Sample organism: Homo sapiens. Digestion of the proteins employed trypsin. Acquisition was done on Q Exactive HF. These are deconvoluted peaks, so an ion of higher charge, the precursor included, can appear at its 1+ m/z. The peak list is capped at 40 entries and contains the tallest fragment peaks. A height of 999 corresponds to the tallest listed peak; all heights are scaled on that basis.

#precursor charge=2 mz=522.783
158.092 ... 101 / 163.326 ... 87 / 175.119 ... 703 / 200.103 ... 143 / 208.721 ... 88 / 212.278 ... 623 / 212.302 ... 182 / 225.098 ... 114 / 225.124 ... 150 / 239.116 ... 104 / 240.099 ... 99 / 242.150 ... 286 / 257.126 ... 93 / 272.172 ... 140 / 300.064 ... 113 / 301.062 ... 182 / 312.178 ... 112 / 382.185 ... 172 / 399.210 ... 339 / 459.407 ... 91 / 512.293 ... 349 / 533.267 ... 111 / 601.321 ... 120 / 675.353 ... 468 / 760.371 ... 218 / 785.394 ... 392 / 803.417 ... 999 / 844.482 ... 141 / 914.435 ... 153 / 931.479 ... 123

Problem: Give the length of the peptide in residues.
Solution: Peptide length = 8 residues.

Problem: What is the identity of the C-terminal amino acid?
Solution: Residue: arginine (R).

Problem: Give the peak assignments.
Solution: 175.119 is y1 +R; 312.178 is y2 +H; 399.210 is y3 +S; 512.293 is y4 +I; 675.353 is y5 +Y; 803.417 is y6 +Q; 931.479 is y7 +Q; 242.150 is b2 +IQ; 533.267 is b4 +QY; 158.092 is y1-NH3; 382.185 is y3-NH3; 785.394 is y6-H2O; 914.435 is y7-NH3; 225.124 is b2-NH3; 225.098 is int SH; 257.126 is int QQ

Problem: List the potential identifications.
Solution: IQQYISHR
Est. probability: 99%
Other possibilities: n/a

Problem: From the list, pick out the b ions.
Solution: b2 and b4.

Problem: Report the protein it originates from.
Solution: Endoribonuclease LACTB2 (LACTB2, Q53H82), residues 210 to 217.

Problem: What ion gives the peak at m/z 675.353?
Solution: The signal at m/z 675.353 corresponds to y5, namely the last 5 residues (YISHR), charge 1+.

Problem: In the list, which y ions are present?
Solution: y1, y2, y3, y4, y5, y6 and y7.